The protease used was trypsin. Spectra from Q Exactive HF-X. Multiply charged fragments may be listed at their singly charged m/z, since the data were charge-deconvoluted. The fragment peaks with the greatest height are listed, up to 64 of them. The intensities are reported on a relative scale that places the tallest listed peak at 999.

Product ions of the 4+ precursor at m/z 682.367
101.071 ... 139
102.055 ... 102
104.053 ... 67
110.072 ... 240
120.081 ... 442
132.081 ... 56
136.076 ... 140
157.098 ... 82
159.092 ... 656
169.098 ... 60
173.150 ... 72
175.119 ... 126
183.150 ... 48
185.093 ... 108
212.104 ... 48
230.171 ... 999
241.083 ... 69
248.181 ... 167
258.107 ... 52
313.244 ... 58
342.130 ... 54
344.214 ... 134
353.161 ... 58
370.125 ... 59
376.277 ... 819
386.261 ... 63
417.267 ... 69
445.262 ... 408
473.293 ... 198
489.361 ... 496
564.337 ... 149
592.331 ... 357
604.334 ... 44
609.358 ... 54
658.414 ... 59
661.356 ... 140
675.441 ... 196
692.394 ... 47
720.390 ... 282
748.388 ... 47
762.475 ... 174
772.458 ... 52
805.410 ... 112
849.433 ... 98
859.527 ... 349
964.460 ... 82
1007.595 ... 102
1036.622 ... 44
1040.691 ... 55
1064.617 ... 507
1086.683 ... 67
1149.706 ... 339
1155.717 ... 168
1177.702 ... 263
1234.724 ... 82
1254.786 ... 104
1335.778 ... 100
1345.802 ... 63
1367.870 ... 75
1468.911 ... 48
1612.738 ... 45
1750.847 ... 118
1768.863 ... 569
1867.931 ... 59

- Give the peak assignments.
  376.277 y1 +K[TMT6plex], 489.361 y2 +L, 675.441 y3 +W, 762.475 y4 +S, 859.527 y5 +P, 344.214 b1 +[TMT6plex]-N, 445.262 b2 +T, 592.331 b3 +F, 720.390 b4 +Q, 849.433 b5 +E, 964.460 b6 +D, 1768.863 b12, 1867.931 b13 +V, 658.414 y3-17, 772.458 y9-18^2+, 1750.847 b12-18, 417.267 a2, 564.337 a3, 692.394 a4, 157.098 int PS-28, 185.093 int PS, 258.107 int QE, 473.293 int K[TMT6plex]D, 604.334 int MK[TMT6plex]D, 661.356 int GMK[TMT6plex]D, 101.071 imm(Q), 102.055 imm(E), 104.053 imm(M), 120.081 imm(F), 159.092 imm(W), 230.171 intact tag

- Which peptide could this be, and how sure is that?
  [TMT6plex]-NTFQEDGSGMK[TMT6plex]DVPSWLK[TMT6plex]
Match confidence: high